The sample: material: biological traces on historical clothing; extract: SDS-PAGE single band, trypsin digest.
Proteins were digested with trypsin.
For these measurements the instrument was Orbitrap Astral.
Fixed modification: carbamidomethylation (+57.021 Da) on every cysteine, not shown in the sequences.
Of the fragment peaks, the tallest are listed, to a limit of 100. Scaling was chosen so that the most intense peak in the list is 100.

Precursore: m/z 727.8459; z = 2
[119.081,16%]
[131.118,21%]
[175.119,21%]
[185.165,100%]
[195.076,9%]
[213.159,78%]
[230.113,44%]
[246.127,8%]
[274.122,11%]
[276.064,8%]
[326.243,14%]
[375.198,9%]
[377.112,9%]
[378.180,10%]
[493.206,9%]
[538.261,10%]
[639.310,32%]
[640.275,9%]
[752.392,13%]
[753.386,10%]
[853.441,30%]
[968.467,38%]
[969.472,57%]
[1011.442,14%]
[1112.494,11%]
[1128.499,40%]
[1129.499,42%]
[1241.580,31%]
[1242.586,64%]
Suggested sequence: TQLTEEIFDCAK
Reliability: 90%
Modified residues: only the fixed ones; Theoretical neutral mass: 1453.6759 Da; Explained intensity: 13%; Bond coverage: 6 of 11; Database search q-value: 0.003; Residues whose order the peaks leave open: T1-Q2, E5-I7, C10-K12
Fragment ions:
ion	m/z
y3	378.18
y4	493.21
y5	640.28
y8	1011.44
y9	1112.49
b2	230.11
Another precursor seems to contribute: LVLCDTLTYAER, charge 2, m/z 727.37; its peaks: y1 175.12, b2 213.16, b3 326.24, y3 375.20, y4 538.26, y5 639.31, y6 752.39, y7 853.44, y8 968.47, y9 1128.50, y10 1241.58